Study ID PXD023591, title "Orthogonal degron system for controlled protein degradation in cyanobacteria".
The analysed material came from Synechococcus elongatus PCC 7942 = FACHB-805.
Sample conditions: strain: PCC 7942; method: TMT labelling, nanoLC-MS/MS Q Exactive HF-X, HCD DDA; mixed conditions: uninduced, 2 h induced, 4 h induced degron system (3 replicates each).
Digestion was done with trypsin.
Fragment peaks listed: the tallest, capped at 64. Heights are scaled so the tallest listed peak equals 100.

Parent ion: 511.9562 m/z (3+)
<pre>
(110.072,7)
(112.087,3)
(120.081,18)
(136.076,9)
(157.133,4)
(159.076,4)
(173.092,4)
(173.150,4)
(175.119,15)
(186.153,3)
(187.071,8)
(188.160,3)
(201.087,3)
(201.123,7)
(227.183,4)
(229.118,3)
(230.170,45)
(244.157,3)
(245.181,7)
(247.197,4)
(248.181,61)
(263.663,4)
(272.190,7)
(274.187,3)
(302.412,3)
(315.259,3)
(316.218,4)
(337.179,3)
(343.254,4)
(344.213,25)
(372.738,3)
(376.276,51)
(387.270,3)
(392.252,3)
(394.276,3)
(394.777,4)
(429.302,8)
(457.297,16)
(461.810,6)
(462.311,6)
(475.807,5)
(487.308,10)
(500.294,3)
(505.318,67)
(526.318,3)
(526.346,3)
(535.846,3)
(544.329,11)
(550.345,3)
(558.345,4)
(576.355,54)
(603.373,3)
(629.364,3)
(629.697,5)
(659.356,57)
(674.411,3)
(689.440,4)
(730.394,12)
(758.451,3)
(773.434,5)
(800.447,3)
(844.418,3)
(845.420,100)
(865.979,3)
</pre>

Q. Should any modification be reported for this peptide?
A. Yes, this peptide carries a TMT 6/10/11-plex tag on the N-terminus and a TMT 6/10/11-plex tag on K10.

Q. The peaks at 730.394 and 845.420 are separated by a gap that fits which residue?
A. Gap: 115.026 | Match: aspartate (D) | Residue mass: 115.027

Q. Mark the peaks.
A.
y1 376.276
y2 505.318
y3 576.355
y4 689.440
b1 344.213
b2 457.297
b3 544.329
b4 659.356
b5 730.394
b6 845.420
y2-18 487.308
y2-18(2+) 244.157
y3-18 558.345
b3-18 526.318
a1 316.218
a2 429.302
internal-DA-28 159.076
internal-AE-28 173.092
internal-DA 187.071
internal-AE 201.087
internal-LS 201.123
internal-DL 229.118
whole tag 230.170

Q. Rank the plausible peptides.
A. [TMT6plex]-NLSDADLAEK[TMT6plex] 99%

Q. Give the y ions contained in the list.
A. y1, y2, y3 and y4.

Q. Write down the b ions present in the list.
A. b1, b2, b3, b4, b5 and b6.

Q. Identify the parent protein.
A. Large ribosomal subunit protein uL29 (rpmC, Q31L15), residues 11 to 20.

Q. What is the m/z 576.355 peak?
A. The peak at m/z 576.355 is assigned to y3, which represents the last 3 residues (AEK), charge 1+.